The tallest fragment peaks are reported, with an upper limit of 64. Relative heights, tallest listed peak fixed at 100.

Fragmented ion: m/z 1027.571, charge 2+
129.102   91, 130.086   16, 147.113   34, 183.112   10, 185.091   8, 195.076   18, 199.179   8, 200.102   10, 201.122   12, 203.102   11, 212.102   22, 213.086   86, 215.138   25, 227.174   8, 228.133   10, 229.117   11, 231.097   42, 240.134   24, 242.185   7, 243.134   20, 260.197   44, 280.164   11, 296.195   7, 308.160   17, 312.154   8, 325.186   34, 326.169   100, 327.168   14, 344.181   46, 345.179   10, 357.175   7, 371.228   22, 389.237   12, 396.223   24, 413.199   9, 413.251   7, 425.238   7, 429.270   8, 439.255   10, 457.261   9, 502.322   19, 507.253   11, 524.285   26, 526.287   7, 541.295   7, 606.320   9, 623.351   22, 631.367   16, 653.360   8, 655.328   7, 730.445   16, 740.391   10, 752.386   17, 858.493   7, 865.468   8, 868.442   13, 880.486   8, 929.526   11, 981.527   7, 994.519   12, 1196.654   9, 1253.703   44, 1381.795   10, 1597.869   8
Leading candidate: ETLLSEKPNLAQVELELK [99%]
Modifications: none; Monoisotopic mass: 2053.1307 Da; Share of listed intensity explained: 83%; Cleavages seen: 13 of 17; Neutral mass: 2053.127 Da; Order taken from the database: E1-T2, S5-E6, P8-L10
Assignments:
129.102	y1-H2O
130.086	y1-NH3
147.113	y1
183.112	int(LS-H2O)
199.179	int(LL-CO)
200.102	int(AQ)
201.122	int(LS)
203.102	a2
212.102	int(PN)
213.086	b2-H2O
215.138	int(TL)
227.174	int(LL)
228.133	int(NL)
229.117	int(VE)
231.097	b2
242.185	y2-H2O
243.134	int(EL)
260.197	y2
325.186	int(PNL)
326.169	b3-H2O
327.168	int(SEK-H2O)
344.181	b3
345.179	int(SEK)
357.175	int(QVE)
371.228	y3-H2O
389.237	y3
396.223	int(PNLA)
429.270	a4
439.255	b4-H2O
457.261	b4
502.322	y4
524.285	int(PNLAQ)
526.287	b5-H2O
623.351	int(PNLAQV)
631.367	y5
655.328	b6-H2O
730.445	y6
858.493	y7
880.486	b8-H2O
929.526	y8
994.519	b9-H2O
1196.654	b11
1253.703	y11
1381.795	y12
1597.869	y14

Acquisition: Sample conditions: run type: standard. Which fragmentation method? HCD. The sample consists of synthetic peptides.